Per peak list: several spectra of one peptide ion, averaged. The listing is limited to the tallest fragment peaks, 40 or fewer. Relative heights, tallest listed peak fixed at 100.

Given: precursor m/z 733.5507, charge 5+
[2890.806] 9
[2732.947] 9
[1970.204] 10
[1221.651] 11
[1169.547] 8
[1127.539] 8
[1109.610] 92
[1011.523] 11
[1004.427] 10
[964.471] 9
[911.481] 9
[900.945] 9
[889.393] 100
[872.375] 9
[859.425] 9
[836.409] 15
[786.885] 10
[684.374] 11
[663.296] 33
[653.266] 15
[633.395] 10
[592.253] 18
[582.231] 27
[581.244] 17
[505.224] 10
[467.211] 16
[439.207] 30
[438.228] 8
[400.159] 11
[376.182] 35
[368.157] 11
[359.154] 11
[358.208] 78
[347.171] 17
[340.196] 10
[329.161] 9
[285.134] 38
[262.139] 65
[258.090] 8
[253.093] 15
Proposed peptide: Q[-17.0265]AFHDASFM[+15.9949]LRPAHQQQVADILRDPEASENDK
Probability: 90%
Chemical formula: C157H239N47O53S; Calculated monoisotopic mass: 3662.7172 Da; Matched intensity: 57%; Bonds covered: 13 of 31
Interpreted peaks:
* 262.139 = y(2)
* 376.182 = y(3)
* 505.224 = y(4)
* 592.253 = y(5)
* 663.296 = y(6)
* 889.393 = y(8)
* 1004.427 = y(9)
* 786.885 = y(14)^2
* 836.409 = y(15)^2
* 964.471 = y(17)^2
* 467.211 = b(4)
* 582.231 = b(5)
* 653.266 = b(6)
* 359.154 = y(3)-17
* 872.375 = y(8)-17
* 439.207 = a(4)
* 253.093 = internal HD
* 285.134 = internal FH
* 400.159 = internal FHD

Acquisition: This sample is of Escherichia coli origin. How were the ions fragmented? By HCD.